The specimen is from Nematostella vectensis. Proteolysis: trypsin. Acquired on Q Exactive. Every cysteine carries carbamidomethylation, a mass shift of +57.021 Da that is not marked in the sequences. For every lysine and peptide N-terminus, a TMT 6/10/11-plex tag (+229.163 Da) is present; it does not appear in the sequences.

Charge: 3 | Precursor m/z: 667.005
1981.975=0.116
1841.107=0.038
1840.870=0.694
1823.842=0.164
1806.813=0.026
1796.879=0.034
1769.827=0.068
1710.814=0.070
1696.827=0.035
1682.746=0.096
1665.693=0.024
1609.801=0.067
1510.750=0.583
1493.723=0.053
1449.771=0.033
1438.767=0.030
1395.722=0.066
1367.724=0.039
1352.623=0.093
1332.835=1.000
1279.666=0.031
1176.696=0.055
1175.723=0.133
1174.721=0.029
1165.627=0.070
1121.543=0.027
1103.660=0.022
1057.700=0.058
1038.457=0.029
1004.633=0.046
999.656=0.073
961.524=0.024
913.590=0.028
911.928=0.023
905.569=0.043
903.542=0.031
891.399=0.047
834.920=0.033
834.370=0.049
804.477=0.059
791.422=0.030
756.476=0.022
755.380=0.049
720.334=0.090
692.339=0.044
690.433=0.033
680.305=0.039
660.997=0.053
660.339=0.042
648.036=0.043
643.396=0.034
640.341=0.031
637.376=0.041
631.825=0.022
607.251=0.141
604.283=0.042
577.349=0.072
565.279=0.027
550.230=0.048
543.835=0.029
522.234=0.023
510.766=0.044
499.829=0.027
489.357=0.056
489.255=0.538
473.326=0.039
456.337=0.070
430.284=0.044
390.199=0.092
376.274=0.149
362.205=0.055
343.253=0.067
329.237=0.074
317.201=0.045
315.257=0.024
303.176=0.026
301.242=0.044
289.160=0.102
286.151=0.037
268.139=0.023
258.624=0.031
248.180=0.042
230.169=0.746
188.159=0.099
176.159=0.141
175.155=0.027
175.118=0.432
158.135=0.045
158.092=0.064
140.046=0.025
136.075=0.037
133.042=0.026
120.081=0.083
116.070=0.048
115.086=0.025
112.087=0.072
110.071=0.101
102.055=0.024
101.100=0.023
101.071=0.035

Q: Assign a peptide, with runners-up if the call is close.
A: CCGINGFKDWQR
Posterior probability: 99%

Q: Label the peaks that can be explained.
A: [(101.071, "immonium Q"), (112.087, "immonium R-17"), (120.081, "immonium F"), (133.042, "immonium C(cam)"), (158.092, "y1-17"), (175.118, "y1"), (230.169, "whole tag"), (286.151, "y2-17"), (303.176, "y2"), (362.205, "a1"), (390.199, "b1"), (489.255, "y3"), (522.234, "a2"), (550.230, "b2"), (604.283, "y4"), (607.251, "b3"), (631.825, "y8-17^2"), (640.341, "y8^2"), (660.997, "parent-18^3"), (692.339, "a4"), (720.334, "b4"), (834.370, "b5"), (891.399, "b6"), (1038.457, "b7"), (1165.627, "y7"), (1279.666, "y8"), (1367.724, "a8"), (1395.722, "b8"), (1449.771, "y10"), (1493.723, "b9-17"), (1510.750, "b9"), (1609.801, "y11"), (1696.827, "b10")]

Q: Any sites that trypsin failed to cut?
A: The enzyme failed to cut after K8, giving a count of 1.

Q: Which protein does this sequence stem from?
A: Tetraspanin (NEMVEDRAFT_v1g236446, A7RLE8), residues 147 to 158.

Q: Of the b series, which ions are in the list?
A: b1, b2, b3, b4, b5, b6, b7, b8, b9 and b10.